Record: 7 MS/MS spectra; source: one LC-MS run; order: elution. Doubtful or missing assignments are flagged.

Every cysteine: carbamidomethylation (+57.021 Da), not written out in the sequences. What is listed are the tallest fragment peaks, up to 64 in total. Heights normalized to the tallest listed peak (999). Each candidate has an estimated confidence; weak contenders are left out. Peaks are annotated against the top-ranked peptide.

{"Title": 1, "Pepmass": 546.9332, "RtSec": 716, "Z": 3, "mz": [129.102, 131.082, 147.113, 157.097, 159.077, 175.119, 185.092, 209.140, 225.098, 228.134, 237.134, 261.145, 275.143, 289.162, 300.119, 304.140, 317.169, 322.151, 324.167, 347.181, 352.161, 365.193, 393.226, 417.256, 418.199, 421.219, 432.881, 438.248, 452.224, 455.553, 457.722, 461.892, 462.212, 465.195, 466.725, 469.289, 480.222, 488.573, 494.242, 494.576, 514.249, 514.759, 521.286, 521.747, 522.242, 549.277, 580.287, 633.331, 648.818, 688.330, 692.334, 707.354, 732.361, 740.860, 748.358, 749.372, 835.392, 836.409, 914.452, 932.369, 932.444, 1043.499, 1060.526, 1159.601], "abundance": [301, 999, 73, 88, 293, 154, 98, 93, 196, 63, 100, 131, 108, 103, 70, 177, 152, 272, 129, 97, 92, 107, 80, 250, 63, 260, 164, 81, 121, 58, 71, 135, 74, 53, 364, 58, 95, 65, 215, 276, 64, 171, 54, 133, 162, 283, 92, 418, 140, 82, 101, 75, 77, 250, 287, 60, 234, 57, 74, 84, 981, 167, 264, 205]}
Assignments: 131.082 a2, 157.097 int(PS-CO), 159.077 b2, 175.119 y1, 185.092 int(PS), 209.140 int(HV-CO), 225.098 int(SH), 228.134 a3, 237.134 int(HV), 289.162 y2, 300.119 int(PSD), 304.140 int(PSH-H2O), 317.169 y5²⁺, 322.151 int(PSH), 324.167 int(SHV), 365.193 int(HVQ), 417.256 y3, 418.199 y7²⁺, 421.219 int(PSHV), 452.224 a5, 457.722 y8-H2O²⁺, 461.892 y12³⁺, 462.212 b5-H2O, 466.725 y8²⁺, 480.222 b5, 494.242 y13³⁺, 494.576 y13³⁺ M+1, 521.747 y9-H2O²⁺, 522.242 y9-NH3²⁺, 549.277 int(PSHVQ), 580.287 y10²⁺, 633.331 y5, 648.818 y11²⁺, 692.334 y12²⁺, 740.860 y13²⁺, 748.358 y6, 835.392 y7, 932.444 y8
Possible peptides:
- SAPSHVQPSDSEKNR (99%)
Calculated monoisotopic mass: 1637.7758 Da | Bond coverage: 11 of 14 | Source protein: TBC1 domain family member 4 (TBC1D4, O60343)

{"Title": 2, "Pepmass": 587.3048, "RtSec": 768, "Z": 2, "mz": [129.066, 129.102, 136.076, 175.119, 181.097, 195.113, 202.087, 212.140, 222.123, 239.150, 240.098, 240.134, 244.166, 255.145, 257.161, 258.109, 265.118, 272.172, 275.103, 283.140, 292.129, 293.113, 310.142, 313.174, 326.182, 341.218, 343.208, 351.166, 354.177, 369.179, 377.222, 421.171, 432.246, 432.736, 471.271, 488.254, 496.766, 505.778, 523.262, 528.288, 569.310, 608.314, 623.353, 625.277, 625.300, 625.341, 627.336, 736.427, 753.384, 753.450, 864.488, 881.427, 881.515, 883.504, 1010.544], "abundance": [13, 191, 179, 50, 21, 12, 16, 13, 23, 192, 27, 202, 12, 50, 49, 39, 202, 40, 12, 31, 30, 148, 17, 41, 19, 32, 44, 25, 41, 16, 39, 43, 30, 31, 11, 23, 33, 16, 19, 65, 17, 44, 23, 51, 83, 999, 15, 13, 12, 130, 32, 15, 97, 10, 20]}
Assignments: 136.076 imm. Y, 175.119 y1, 255.145 y2-NH3, 257.161 int(QK), 258.109 int(Q(+0.98)Q), 265.118 a2, 272.172 y2, 275.103 b2-H2O, 283.140 int(PGQ), 293.113 b2, 313.174 y6²⁺, 326.182 y3-NH3, 343.208 y3, 354.177 int(PGQA), 377.222 y7²⁺, 421.171 b3, 432.736 y8-NH3²⁺, 471.271 y4, 528.288 y5, 608.314 y6-NH3, 625.341 y6, 1010.544 y9
Possible peptides:
- YQ(+0.98)QKPGQAPR (75%)
- YQQ(+0.98)KPGQAPR (25%)
The doubt is over which residue is modified.

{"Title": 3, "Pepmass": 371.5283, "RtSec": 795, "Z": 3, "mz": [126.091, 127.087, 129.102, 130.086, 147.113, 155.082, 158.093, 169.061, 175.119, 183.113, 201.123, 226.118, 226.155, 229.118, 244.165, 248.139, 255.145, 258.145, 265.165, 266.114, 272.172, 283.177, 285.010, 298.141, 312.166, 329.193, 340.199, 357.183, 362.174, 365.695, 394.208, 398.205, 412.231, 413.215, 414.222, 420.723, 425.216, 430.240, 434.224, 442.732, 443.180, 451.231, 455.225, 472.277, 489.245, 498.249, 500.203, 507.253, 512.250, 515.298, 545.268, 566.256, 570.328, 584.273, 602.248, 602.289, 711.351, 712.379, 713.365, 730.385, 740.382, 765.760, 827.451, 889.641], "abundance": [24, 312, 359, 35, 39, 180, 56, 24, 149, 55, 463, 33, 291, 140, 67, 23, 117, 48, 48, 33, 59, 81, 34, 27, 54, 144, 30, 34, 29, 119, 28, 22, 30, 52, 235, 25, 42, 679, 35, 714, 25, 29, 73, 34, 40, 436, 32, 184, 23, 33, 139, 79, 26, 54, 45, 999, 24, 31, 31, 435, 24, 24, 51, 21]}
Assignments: 127.087 int(GP-CO), 155.082 int(GP), 158.093 y1-NH3, 175.119 y1, 201.123 a2, 226.155 int(PK), 229.118 b2, 255.145 y2-NH3, 258.145 a3, 272.172 y2, 283.177 int(GPK), 312.166 y3-NH3, 329.193 y3, 340.199 int(GPKG), 357.183 y7-NH3²⁺, 365.695 y7²⁺, 398.205 int(PKGD), 412.231 y4-H2O, 413.215 y4-NH3, 414.222 y8²⁺, 430.240 y4, 434.224 y9-NH3²⁺, 442.732 y9²⁺, 498.249 y10-H2O²⁺, 507.253 y10²⁺, 545.268 y5, 584.273 y6-H2O, 602.289 y6, 712.379 y7-H2O, 730.385 y7
Possible peptides:
- VEGPKGDTGPR (99%)
Calculated monoisotopic mass: 1111.5622 Da | Bond coverage: 10 of 10 | Source protein: Collagen alpha-1(I) chain (COL1A1, P02452)

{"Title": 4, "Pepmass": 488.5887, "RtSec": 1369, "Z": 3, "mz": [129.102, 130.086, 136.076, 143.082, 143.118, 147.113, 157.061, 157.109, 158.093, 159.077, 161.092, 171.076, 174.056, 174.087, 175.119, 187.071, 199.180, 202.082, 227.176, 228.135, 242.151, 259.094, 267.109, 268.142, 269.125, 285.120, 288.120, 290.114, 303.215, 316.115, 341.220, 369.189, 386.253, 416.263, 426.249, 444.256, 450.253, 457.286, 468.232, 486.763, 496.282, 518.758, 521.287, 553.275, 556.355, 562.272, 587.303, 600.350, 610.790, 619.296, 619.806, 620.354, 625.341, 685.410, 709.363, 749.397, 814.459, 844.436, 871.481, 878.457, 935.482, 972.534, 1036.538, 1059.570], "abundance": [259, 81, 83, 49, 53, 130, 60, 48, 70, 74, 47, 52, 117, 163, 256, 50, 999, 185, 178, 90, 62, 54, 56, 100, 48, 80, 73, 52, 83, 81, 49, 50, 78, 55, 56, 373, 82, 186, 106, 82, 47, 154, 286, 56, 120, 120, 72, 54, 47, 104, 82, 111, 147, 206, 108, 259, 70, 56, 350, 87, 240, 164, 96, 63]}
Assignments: 129.102 y1-H2O, 130.086 y1-NH3, 147.113 y1, 199.180 a2, 227.176 b2, 288.120 int(TGE), 303.215 y2, 316.115 int(GEE), 341.220 b3, 386.253 y3-CH4SO, 450.253 y3, 457.286 y4-CH4SO, 468.232 y8²⁺, 486.763 y9-CH4SO²⁺, 518.758 y9²⁺, 521.287 y4, 553.275 y10-H2O²⁺, 556.355 y5-CH4SO, 562.272 y10²⁺, 610.790 y11-NH3²⁺, 619.296 y11²⁺, 620.354 y5, 749.397 y6
Possible peptides:
- LINSTGEEVAM(+15.99)RK (99%)
Calculated monoisotopic mass: 1462.7450 Da | Bond coverage: 10 of 12 | Source protein: Prelamin-A/C (LMNA, P02545)

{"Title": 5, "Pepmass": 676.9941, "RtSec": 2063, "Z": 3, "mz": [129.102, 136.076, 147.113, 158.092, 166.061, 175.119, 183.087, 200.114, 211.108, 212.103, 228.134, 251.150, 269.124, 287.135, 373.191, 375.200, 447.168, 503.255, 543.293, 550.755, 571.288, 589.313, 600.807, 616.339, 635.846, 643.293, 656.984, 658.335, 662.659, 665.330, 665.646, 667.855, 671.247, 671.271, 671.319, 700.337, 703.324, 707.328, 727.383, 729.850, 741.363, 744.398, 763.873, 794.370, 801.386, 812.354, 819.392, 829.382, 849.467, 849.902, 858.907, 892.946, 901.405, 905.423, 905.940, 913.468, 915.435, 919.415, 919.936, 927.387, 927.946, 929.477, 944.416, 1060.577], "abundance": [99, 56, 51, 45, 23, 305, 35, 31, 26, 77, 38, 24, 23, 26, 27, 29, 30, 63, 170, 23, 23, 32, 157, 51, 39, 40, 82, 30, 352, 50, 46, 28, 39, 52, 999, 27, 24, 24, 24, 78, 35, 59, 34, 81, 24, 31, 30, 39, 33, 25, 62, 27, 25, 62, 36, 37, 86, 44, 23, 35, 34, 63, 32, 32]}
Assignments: 158.092 y1-NH3, 175.119 y1, 200.114 b1, 287.135 y2-NH3, 375.200 y3, 503.255 y4, 543.293 y9²⁺, 550.755 b8²⁺, 571.288 b4, 600.807 y10²⁺, 616.339 y5, 643.293 b10²⁺, 665.330 y11²⁺, 671.319 precursor-NH3³⁺, 700.337 b5, 707.328 b11²⁺, 727.383 y6-NH3, 729.850 y12²⁺, 744.398 y6, 763.873 b12²⁺, 794.370 y13²⁺, 812.354 b6-NH3, 819.392 b13-NH3²⁺, 829.382 b6, 849.902 y14-H2O²⁺, 858.907 y14²⁺, 915.435 y15²⁺, 919.415 b15-NH3²⁺, 927.387 b7-NH3, 927.946 b15²⁺, 929.477 y8
Possible peptides:
- (+43.01)-RLEEEEDRGQQLQAER (99%)
Calculated monoisotopic mass: 2027.9621 Da | Bond coverage: 13 of 15 | Source protein: Myosin-11 (MYH11, P35749)

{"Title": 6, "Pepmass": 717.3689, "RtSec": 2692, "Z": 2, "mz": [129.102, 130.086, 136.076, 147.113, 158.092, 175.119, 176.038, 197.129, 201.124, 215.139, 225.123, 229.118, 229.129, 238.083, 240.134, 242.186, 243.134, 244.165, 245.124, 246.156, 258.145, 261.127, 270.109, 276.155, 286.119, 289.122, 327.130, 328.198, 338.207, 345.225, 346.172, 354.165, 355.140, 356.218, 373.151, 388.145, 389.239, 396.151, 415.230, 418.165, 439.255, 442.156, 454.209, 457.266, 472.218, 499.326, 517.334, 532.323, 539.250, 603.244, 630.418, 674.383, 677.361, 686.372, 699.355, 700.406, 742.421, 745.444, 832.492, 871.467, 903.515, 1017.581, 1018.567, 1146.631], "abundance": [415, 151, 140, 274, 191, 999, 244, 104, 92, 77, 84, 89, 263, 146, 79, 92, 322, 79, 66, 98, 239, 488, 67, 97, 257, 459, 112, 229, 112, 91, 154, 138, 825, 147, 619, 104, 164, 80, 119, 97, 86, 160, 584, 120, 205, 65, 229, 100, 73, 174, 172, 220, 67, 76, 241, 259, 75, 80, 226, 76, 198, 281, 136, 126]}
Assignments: 129.102 y1-H2O, 130.086 y1-NH3, 147.113 y1, 258.145 y2-H2O, 276.155 y2, 389.239 y3, 499.326 y4-H2O, 517.334 y4, 630.418 y5, 745.444 y6, 903.515 y8
Possible peptides:
- (+43.01)-MLENASDIKLEK (99%)
Calculated monoisotopic mass: 1432.7232 Da | Bond coverage: 7 of 11 | Source protein: ATP-binding cassette sub-family F member 1 (ABCF1, Q8NE71)

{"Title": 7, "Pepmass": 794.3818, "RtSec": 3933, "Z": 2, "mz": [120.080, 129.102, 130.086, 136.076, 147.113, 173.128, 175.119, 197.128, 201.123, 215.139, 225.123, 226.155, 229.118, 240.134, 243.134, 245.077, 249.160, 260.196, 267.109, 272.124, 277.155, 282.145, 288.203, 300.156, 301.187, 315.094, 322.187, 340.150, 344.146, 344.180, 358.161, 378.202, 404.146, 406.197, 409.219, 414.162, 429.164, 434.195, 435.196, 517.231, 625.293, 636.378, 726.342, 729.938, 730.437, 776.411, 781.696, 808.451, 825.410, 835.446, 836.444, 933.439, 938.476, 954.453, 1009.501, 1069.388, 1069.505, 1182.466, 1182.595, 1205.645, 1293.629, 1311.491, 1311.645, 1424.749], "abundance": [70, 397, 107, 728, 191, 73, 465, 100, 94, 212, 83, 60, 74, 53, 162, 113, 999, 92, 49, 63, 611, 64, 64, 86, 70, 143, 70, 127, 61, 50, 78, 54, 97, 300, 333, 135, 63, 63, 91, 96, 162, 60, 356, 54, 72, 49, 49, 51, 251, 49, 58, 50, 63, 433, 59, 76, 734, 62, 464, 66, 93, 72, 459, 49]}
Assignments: 120.080 imm. F, 136.076 imm. Y, 173.128 int(VT-CO), 175.119 y1, 201.123 int(VT), 215.139 int(LE-CO), 225.123 int(LE-H2O), 229.118 int(ID), 243.134 int(LE), 245.077 int(DE), 249.160 a2, 277.155 b2, 322.187 y2, 340.150 int(EID-H2O), 344.146 int(DEV), 358.161 int(EID), 378.202 a3, 406.197 b3, 409.219 y3, 625.293 y5, 726.342 y6, 825.410 y7, 954.453 y8
Possible peptides:
- YLEIDEVTTDSFR (99%)
Calculated monoisotopic mass: 1586.7464 Da | Bond coverage: 9 of 12 | Source protein: Collagen alpha-1(XIV) chain (COL14A1, Q05707)

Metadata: Species sampled: Homo sapiens. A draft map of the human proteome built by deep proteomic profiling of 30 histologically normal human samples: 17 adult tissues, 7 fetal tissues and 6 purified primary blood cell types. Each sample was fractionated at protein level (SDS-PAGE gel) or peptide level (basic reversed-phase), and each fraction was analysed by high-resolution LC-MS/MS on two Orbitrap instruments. Sample conditions: clinical group: histologically normal; time: fetal; material: gut; extract: basic reversed-phase peptide fractionation; method: basic reversed-phase fractionation, LTQ Orbitrap Elite; fraction: 05. Method used for fragmentation: HCD.